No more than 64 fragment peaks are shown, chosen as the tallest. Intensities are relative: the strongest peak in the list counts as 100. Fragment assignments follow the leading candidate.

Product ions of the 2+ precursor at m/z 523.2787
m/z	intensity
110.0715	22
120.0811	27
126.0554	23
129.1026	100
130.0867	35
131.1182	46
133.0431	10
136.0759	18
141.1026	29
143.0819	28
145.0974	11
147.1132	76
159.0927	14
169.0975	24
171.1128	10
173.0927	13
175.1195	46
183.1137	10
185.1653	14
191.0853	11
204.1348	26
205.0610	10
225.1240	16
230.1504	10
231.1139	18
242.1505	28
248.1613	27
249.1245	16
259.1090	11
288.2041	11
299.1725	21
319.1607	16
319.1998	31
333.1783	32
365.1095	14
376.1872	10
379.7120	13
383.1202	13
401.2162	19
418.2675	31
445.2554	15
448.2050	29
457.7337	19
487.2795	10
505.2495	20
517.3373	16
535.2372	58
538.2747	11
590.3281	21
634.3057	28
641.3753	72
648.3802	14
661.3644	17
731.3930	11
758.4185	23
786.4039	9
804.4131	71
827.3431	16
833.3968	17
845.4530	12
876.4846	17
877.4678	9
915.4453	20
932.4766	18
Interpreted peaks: 147.1132 y1; 333.1783 y3; 448.2050 y4; 535.2372 y5; 634.3057 y6; 804.4131 y8; 932.4766 y9; 242.1505 b2; 299.1725 b3; 129.1026 y1-H2O; 130.0867 y1-NH3; 786.4039 y8-H2O; 915.4453 y9-NH3; 457.7337 y9-H2O^2; 225.1240 b2-NH3
Interpretation: IQGLVSN[Deamidated]GEK
Conf.: very high, 99%
Mods: deamidation on N7; Formula: C44H76N12O17; Theoretical neutral mass: 1044.5451 Da; Precursor error: -2.2 ppm; Share of listed intensity explained: 37%; Bond coverage: 8 of 9; Order not shown by the fragments: G8-E9

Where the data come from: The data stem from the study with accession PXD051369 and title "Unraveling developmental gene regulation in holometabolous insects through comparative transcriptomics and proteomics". The sample under study is from Bombyx mori. Experimental condition: material: whole animal; time: pupa, day 3 post-pupation; stage: pupa. The protein sample was treated with trypsin for digestion. How were the spectra acquired? On Orbitrap Exploris 480, using HCD.